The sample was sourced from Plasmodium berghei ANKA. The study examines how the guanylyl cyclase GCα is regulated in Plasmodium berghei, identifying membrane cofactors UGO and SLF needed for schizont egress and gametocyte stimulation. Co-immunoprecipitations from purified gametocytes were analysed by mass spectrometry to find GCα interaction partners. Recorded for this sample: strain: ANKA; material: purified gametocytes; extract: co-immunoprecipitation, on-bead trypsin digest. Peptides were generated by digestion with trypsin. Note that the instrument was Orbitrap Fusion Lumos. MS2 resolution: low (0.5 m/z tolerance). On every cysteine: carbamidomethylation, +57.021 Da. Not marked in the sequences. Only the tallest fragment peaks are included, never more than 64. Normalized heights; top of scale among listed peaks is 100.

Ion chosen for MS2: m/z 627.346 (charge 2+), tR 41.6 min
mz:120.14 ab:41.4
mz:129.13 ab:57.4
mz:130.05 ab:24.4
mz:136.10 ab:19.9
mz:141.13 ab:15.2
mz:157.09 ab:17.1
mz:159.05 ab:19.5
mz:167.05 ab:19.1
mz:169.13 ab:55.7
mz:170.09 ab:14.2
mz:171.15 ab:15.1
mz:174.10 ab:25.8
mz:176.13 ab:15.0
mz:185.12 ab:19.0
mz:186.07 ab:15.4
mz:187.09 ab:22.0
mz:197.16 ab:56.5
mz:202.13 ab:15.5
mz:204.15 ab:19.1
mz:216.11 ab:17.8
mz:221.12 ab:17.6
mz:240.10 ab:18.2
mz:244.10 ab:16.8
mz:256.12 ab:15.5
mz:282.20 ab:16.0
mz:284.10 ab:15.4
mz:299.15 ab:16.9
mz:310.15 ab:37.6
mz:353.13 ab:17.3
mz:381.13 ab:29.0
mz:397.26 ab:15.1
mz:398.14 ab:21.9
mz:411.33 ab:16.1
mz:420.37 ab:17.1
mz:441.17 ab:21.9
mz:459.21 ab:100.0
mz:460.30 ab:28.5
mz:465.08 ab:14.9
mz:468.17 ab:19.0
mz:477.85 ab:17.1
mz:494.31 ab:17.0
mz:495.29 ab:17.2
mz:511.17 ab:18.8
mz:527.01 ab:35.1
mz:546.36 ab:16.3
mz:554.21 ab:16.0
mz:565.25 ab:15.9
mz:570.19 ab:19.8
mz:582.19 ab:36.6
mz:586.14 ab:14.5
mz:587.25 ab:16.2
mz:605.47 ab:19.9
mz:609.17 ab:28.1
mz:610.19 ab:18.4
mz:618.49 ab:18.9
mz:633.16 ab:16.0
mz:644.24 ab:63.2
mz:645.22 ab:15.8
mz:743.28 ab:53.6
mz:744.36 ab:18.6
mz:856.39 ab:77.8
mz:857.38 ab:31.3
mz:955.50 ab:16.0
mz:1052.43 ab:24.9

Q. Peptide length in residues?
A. Peptide length = 13 residues.

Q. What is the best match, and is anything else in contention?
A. NSPVLVGQPGTGK, probability 99%

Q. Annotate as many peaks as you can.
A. 174.10: a2, 202.13: b2, 204.15: y2, 299.15: b3, 381.13: b4-NH3, 398.14: b4, 441.17: y5-H2O, 459.21: y5, 460.30: y5 isotope, 511.17: b5, 527.01: y11²⁺, 570.19: y6-NH3 or y12²⁺, 587.25: y6, 618.49: parent-H2O²⁺, 644.24: y7, 645.22: y7 isotope, 743.28: y8, 744.36: y8 isotope, 856.39: y9, 857.38: y9 isotope, 955.50: y10, 1052.43: y11

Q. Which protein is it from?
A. Heat shock protein 101 (PBANKA_0931200, A0A509AK00), residues 230 to 242.

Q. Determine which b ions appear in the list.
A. b2, b3, b4 and b5.

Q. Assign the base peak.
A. The peak at m/z 459.21 is the ion y5, which here means the last 5 residues (PGTGK), charge 1+.